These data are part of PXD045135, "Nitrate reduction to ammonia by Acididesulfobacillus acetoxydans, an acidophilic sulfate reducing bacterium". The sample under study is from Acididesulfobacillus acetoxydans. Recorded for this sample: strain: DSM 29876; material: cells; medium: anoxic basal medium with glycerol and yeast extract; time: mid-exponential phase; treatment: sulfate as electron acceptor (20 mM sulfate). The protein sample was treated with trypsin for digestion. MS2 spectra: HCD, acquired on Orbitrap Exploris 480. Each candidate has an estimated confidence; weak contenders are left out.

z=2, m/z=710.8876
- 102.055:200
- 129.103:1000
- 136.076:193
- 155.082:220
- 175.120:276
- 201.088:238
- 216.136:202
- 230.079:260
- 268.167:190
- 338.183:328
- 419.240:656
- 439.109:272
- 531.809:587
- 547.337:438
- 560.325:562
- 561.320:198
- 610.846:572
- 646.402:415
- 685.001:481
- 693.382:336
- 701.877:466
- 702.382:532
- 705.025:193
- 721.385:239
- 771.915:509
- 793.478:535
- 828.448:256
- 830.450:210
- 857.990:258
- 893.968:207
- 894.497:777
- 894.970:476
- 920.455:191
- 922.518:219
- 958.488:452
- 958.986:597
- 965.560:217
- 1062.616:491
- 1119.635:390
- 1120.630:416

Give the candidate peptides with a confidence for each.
{"EATGPATFVKPFR": 0.99}

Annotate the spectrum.
m/z 102.06: a1
m/z 155.08: GP internal
m/z 175.12: y1
m/z 201.09: b2
m/z 419.24: y3
m/z 531.81: y9^2
m/z 547.34: y4
m/z 560.33: y10^2
m/z 610.85: y11^2
m/z 646.40: y5
m/z 701.88: precursor-H2O^2
m/z 702.38: precursor-NH3^2
m/z 793.48: y6
m/z 965.56: y8
m/z 1062.62: y9
m/z 1119.64: y10
m/z 1120.63: y10+i

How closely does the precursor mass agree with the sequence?
Theoretical m/z = 710.8828, thus error = +6.8 ppm.